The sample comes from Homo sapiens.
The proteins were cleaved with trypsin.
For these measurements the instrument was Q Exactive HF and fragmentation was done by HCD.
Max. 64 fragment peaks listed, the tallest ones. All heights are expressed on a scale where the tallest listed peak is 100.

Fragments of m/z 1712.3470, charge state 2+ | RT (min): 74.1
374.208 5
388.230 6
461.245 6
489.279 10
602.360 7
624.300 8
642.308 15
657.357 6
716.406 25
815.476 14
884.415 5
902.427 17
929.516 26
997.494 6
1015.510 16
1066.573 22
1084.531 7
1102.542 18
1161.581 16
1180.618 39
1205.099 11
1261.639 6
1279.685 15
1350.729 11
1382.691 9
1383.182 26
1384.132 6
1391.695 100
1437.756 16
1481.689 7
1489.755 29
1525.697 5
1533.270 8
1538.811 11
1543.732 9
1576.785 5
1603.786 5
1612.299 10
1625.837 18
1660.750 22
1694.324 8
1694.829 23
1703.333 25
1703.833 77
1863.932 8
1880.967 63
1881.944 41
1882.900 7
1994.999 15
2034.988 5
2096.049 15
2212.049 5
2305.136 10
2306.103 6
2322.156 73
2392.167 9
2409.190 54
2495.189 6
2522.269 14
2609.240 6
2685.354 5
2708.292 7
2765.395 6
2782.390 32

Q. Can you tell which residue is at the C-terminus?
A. Arginine, symbol R.

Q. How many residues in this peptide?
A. 33 amino acid residues.

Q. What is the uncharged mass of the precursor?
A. 3422.679 Da, the result of (m/z minus 1.00728) times 2.

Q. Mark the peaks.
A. 388.230: y3 +NVR; 489.279: y4 +T; 602.360: y5 +L; 716.406: y6 +N; 815.476: y7 +V; 929.516: y8 +N; 1066.573: y9 +H; 1180.618: y10 +N; 1279.685: y11 +V; 1350.729: y12 +A; 1437.756: y13 +S; 1538.811: y14 +T; 1625.837: y15 +S; 1880.967: y18 +PAS; 1994.999: y19 +N; 2096.049: y20 +T; 2322.156: y22 +PE; 1161.581: y22^2+; 2409.190: y23 +S; 1205.099: y23^2+; 2522.269: y24 +L; 1261.639: y24^2+; 2685.354: y25 +Y; 2782.390: y26 +P; 1391.695: y26^2+; 1489.755: y28^2+ +PV; 1533.270: y29^2+ +S; 1576.785: y30^2+ +S; 1612.299: y31^2+ +A; 642.308: b7; 902.427: b9 +PY; 1015.510: b10 +L; 1102.542: b11 +S; 1543.732: b15; 2495.189: b25; 2609.240: b26 +N; 2708.292: b27 +V; 1863.932: y18-NH3; 2305.136: y22-NH3; 2392.167: y23-NH3; 1382.691: y26-H2O^2+; 1383.182: y26-NH3^2+; 1603.786: y31-NH3^2+; 624.300: b7-H2O; 884.415: b9-H2O; 997.494: b10-H2O; 1084.531: b11-H2O; 1703.333: parent-H2O^2+; 1703.833: parent-NH3^2+; 374.208: internal PYL; 657.357: internal PVPYLS

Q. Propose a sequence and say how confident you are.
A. AEASSPVPYLSPETNPASSTSAVNHNVNLTNVR (confidence 99%)

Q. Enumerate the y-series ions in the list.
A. y3, y4, y5, y6, y7, y8, y9, y10, y11, y12, y13, y14, y15, y18, y19, y20, y22, y23, y24, y25, y26, y28, y29, y30 and y31.

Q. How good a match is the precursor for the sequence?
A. By calculation the m/z is 1712.3424, which means an error of +2.7 ppm.